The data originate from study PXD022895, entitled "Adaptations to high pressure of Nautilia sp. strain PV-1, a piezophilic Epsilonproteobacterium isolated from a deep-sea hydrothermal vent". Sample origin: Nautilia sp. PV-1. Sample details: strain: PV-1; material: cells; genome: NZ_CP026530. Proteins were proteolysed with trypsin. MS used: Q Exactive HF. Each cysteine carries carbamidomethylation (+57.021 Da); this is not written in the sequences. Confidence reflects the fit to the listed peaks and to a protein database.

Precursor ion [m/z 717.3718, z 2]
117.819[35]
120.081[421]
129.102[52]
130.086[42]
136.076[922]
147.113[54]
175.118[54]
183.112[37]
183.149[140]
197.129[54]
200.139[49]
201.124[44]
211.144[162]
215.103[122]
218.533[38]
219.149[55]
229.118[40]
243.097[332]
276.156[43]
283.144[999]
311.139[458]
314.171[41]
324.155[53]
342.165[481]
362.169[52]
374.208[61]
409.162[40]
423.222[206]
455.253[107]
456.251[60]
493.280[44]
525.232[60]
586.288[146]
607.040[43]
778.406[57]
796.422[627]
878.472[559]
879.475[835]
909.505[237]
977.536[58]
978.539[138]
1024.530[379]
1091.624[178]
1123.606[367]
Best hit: YFVDLPLYFEK
Confidence: secure, 99%
Other possibilities: none
Formula: C73H100N12O18 | Calculated mass: 1432.7279 Da | Precursor error: +0.8 ppm | Explained intensity: 65% | Precursor neutral mass: 1432.729 Da | Residues whose order the peaks leave open: Y1-F2, P6-L7
Peak assignments: 283.14 is a2, 136.08 is imm Y, 796.42 is y6, 311.14 is b2, 120.08 is imm F, 1024.53 is y8, 1123.61 is y9, 909.51 is y7, 423.22 is y3, 211.14 is LP internal, 586.29 is y4, 183.15 is LP-CO internal, 215.10 is VD internal, 455.25 is y7^2+, 374.21 is PLY internal, 525.23 is b4, 778.41 is y6-H2O, 147.11 is y1, 362.17 is FVD internal, 129.10 is y1-H2O, 201.12 is DL-CO internal, 276.16 is y2, 130.09 is y1-NH3, 229.12 is DL internal